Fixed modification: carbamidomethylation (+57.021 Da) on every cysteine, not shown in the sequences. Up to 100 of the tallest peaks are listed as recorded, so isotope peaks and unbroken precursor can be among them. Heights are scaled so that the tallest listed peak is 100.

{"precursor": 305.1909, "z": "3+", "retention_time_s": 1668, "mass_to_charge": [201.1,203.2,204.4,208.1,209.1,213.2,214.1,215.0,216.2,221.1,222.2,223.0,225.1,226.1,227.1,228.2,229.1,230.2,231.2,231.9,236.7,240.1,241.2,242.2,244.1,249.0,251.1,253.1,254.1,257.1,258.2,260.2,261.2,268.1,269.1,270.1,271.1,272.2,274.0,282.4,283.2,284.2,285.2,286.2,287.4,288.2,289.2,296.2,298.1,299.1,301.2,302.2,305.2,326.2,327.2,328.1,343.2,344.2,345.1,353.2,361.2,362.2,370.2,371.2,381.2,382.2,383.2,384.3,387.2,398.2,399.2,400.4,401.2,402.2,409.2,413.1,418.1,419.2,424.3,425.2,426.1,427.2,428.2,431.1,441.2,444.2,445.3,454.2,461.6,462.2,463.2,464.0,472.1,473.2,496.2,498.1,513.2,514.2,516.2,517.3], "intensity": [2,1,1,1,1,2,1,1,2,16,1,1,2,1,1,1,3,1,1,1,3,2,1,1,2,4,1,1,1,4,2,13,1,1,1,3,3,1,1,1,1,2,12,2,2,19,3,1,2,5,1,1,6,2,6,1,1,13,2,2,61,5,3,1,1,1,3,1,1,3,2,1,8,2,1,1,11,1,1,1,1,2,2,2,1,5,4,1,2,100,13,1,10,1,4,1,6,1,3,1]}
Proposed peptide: RQLDILR
Match probability: 95%
Not ruled out: none found
Mods: none | Molecular formula: C39H72N14O11 | Monoisotopic mass: 912.5505 Da | Precursor mass error: +0.4 ppm | Share of listed intensity explained: 27% | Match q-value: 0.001 | Protein match: LexA repressor (lexA, P31080) | Location: 7-13 | Taxon: Bacillus subtilis | Measured neutral mass: 912.551 Da | Order not shown by the fragments: R1-Q2, L6-R7
Fragment ions:
mz,ion
285.2,b2
288.2,y2
361.2,b6-H2O 2+
398.2,b3
401.2,y3
402.2,y3 isotope
513.2,b4
514.2,b4 isotope
516.2,y4
517.3,y4 isotope

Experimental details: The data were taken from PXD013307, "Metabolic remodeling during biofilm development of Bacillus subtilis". Sample: Bacillus subtilis subsp. subtilis NCIB 3610 = ATCC 6051 = DSM 10. Sample details: strain: NCIB 3610; material: pellicle biofilm cells; time: 28 h. For digestion, trypsin was used. Fragmentation was carried out by HCD. The fragment scans are low resolution (about ±0.5 m/z).